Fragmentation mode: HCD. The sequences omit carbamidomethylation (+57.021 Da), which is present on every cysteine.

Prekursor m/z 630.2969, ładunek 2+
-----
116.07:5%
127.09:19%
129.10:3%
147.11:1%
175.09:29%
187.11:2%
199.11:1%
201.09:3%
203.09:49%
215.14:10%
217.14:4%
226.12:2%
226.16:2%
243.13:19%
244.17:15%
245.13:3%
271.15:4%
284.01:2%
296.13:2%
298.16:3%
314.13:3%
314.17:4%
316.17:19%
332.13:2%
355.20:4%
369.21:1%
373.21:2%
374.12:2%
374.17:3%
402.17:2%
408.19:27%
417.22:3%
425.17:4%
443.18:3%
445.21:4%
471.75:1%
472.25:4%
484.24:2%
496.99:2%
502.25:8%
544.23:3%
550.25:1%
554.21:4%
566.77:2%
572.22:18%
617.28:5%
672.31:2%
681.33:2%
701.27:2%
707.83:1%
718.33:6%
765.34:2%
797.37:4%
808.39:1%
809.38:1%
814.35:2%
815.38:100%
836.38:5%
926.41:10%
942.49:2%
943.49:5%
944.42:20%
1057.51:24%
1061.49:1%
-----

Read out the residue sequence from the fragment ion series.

The precursor sits at m/z 630.2969 with charge 2+, so the neutral mass is 1258.579 Da.

y series, reading in from the C-terminus, initial value water plus a proton (19.018):
y1 147.11: +128.09 = K
y2 244.17: +97.06 = P
y3 373.21: +129.04 = E
y4 502.25: +129.04 = E
y5 617.28: +115.03 = D
y6 718.33: +101.05 = T
y7 815.38: +97.05 = P
y8 944.42: +129.04 = E
y9 1057.51: +113.09 = L/I
Between the last y ion and the whole peptide (MH+): 202.08 = a gap consistent with A + M, or D + S, or T + T

From a start of one proton (1.007), the b ions read from the N-terminal end:
b2 203.09: +202.08 = a gap consistent with A + M, or T + T
b3 316.17: +113.08 = L/I
b4 445.21: +129.04 = E

Together the steps give <202.08>LEPTDEEPK, with each open stretch written as its mass. L is written for L/I.

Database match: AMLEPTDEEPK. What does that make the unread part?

- AM: calculated 202.078, observed 202.08
Whole peptide: calculated 1258.575 Da, measured 1258.579.

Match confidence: 99%
What each peak is:
y1 147.11
y2 244.17
y3 373.21
y4 502.25
y5 617.28
y6 718.33
y7 815.38
y7(2+) 408.19
y8 944.42
y9 1057.51
b2 203.09
b3 316.17
b4 445.21
y1-H2O 129.10
y2-H2O 226.16
y3-H2O 355.20
y4-H2O 484.24
y7-H2O 797.37
y8-H2O 926.41
b3-H2O 298.16
a2 175.09
a4 417.22
int. PT 199.11
int. LE-CO 215.14
int. ML-CO 217.14
int. LE 243.13
int. ML 245.13
int. PTD-H2O 296.13
int. PTD 314.13
int. DEE 374.12
int. MLE 374.17
int. EPTD 443.18
int. PTDEE 572.22